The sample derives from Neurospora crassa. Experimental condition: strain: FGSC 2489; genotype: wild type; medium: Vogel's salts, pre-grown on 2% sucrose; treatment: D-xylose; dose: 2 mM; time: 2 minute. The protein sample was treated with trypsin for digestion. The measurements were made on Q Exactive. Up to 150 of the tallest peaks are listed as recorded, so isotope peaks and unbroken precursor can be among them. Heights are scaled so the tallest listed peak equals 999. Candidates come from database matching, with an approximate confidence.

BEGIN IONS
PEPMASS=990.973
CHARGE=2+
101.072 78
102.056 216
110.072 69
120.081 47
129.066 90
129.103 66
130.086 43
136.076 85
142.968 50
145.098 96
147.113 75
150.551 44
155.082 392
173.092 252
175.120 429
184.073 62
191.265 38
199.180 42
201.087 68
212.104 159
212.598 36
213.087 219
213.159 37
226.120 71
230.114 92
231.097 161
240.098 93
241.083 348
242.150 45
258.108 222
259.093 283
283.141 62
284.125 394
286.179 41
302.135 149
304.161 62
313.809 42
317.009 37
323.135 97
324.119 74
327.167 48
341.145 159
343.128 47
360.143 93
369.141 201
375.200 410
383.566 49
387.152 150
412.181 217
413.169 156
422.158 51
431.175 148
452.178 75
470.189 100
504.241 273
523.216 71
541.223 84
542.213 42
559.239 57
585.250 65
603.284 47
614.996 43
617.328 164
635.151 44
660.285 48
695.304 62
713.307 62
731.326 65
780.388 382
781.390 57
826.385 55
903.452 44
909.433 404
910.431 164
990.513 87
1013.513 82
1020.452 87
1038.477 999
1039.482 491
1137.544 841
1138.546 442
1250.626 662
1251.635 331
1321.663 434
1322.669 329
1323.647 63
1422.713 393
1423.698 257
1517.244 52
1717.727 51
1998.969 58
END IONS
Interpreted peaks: 101.072 is imm. Q | 102.056 is imm. E | 136.076 is imm. Y | 145.098 is a2 | 155.082 is b2-H2O | 173.092 is b2 | 175.120 is y1 | 201.087 is int(EA) | 212.104 is int(QT-H2O) | 213.087 is int(TE-H2O) | 213.159 is int(LV) | 230.114 is int(QT) | 231.097 is int(TE) | 240.098 is int(EQ-H2O) | 241.083 is int(EE-H2O) | 258.108 is int(EQ) | 259.093 is int(EE) | 284.125 is b3-H2O | 286.179 is int(TAL) | 302.135 is b3 | 304.161 is y2 | 360.143 is int(TEE) | 369.141 is int(EEQ-H2O) | 375.200 is y3 | 387.152 is int(EEQ) | 413.169 is b4-H2O | 422.158 is int(EEY) | 431.175 is b4 | 504.241 is y4 | 541.223 is b5-H2O | 542.213 is b5-NH3 | 559.239 is b5 | 617.328 is y5 | 660.285 is b6 | 713.307 is b7-H2O | 731.326 is b7 | 780.388 is y6 | 781.390 is y6 isotope | 826.385 is b8-H2O | 909.433 is y7 | 910.431 is y7 isotope | 1020.452 is y8-H2O | 1038.477 is y8 | 1039.482 is y8 isotope | 1137.544 is y9 | 1138.546 is y9 isotope | 1250.626 is y10 | 1251.635 is y10 isotope | 1321.663 is y11 | 1322.669 is y11 isotope | 1422.713 is y12
Sequences that fit:
1. ATEEQTALVEEYLEAER (99%)
Chemical formula: C84H133N21O34
Calculated monoisotopic mass: 1979.9324 Da
Intensity explained: 81%
Cleavages seen: 15 of 16
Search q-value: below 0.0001
Species: Neurospora crassa
Precursor neutral mass: 1979.931 Da
Order not fixed by the main ion series: A1-T2